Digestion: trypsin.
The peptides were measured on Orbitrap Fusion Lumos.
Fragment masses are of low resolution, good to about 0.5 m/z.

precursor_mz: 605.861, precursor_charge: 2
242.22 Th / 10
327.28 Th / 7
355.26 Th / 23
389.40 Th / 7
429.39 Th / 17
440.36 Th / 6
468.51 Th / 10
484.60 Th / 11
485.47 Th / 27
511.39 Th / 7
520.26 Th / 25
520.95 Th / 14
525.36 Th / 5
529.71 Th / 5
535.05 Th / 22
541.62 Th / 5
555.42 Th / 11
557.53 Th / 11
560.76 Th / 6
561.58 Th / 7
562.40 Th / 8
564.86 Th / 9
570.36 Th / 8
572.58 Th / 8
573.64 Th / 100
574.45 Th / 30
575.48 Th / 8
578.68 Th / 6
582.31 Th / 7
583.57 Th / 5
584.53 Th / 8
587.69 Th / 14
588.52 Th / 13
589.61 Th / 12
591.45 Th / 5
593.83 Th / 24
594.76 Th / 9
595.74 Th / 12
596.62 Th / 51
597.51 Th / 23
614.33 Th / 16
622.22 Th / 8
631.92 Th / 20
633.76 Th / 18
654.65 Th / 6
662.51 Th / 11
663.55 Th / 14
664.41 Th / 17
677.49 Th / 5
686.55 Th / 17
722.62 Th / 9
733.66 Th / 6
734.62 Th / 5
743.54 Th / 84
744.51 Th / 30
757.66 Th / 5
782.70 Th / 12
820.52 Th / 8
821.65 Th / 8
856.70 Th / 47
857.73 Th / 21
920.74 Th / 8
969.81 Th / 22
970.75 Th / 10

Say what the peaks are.
429.39 is y4, 557.53 is y5, 686.55 is y6, 743.54 is y7, 856.70 is y8, 969.81 is y9, 485.47 is y9++, 535.05 is y10++, 242.22 is b3, 355.26 is b4, 468.51 is b5, 525.36 is b6, 654.65 is b7, 782.70 is b8, 327.28 is a4, 440.36 is a5, 596.62 is parent-H2O++, 744.51 is y7 M+1, 857.73 is y8 M+1, 970.75 is y9 M+1

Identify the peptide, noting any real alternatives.
1. AAVILGEQPGKK (confidence 99%)

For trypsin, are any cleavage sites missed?
After K11; 1 in total.

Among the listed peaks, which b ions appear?
b3, b4, b5, b6, b7 and b8.

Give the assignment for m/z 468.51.
The ion b5 accounts for m/z 468.51: the first 5 residues (AAVIL), charge 1+.

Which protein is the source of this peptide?
fumarate hydratase (SELMODRAFT_113300, D8SC31), residues 135 to 146; the same sequence is also encoded elsewhere (other genes: 1).